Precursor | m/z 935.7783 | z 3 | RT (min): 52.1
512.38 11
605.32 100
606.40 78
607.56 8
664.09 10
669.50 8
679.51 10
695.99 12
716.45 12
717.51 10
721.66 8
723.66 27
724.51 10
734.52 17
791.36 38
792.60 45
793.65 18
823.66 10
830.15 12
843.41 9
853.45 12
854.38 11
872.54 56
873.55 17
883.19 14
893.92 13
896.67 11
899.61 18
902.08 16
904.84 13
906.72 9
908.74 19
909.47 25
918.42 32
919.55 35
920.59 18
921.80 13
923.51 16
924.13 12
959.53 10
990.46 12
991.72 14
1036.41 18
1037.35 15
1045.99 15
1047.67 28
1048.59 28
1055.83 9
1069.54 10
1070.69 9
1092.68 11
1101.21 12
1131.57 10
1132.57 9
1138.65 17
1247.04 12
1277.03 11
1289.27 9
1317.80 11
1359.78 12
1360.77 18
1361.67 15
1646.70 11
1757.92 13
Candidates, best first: {"TEPMAWN[+0.9840]ETADLGLDIGAQGEPLGYR": "20%", "TEPMAWNETADLGLDIGAQ[+0.9840]GEPLGYR": "15%", "TEPMAWNETADLGLDIGAQGEPLGYR picked at isotope +1": "10%"}
Measured neutral mass: 2804.313 Da
Annotation (best match):
512.38 11 b5-H2O
605.32 100 y5
606.40 78 n/a
607.56 8 n/a
664.09 10 n/a
669.50 8 n/a
679.51 10 n/a
695.99 12 n/a
716.45 12 b6 or y6-H2O
717.51 10 n/a
721.66 8 n/a
723.66 27 y14++
724.51 10 n/a
734.52 17 y6
791.36 38 y7
792.60 45 n/a
793.65 18 n/a
823.66 10 b15++
830.15 12 n/a
843.41 9 n/a
853.45 12 n/a
854.38 11 n/a
872.54 56 y17++
873.55 17 n/a
883.19 14 n/a
893.92 13 n/a
896.67 11 n/a
899.61 18 b17-H2O++
902.08 16 n/a
904.84 13 n/a
906.72 9 n/a
908.74 19 b17++
909.47 25 n/a
918.42 32 n/a
919.55 35 y8
920.59 18 y8 isotope
921.80 13 n/a
923.51 16 y18++
924.13 12 n/a
959.53 10 n/a
990.46 12 y9
991.72 14 n/a
1036.41 18 n/a
1037.35 15 n/a
1045.99 15 y20++
1047.67 28 y10
1048.59 28 n/a
1055.83 9 n/a
1069.54 10 n/a
1070.69 9 n/a
1092.68 11 n/a
1101.21 12 b21++
1131.57 10 n/a
1132.57 9 n/a
1138.65 17 y21++
1247.04 12 n/a
1277.03 11 n/a
1289.27 9 n/a
1317.80 11 n/a
1359.78 12 n/a
1360.77 18 b12
1361.67 15 b12 isotope
1646.70 11 n/a
1757.92 13 n/a

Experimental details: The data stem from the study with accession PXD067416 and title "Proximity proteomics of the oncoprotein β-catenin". Derived from Homo sapiens. The proteins had been digested by trypsin. Measured on LTQ Orbitrap Velos (CID). Fragments were measured at unit resolution, so match them within 0.5 m/z.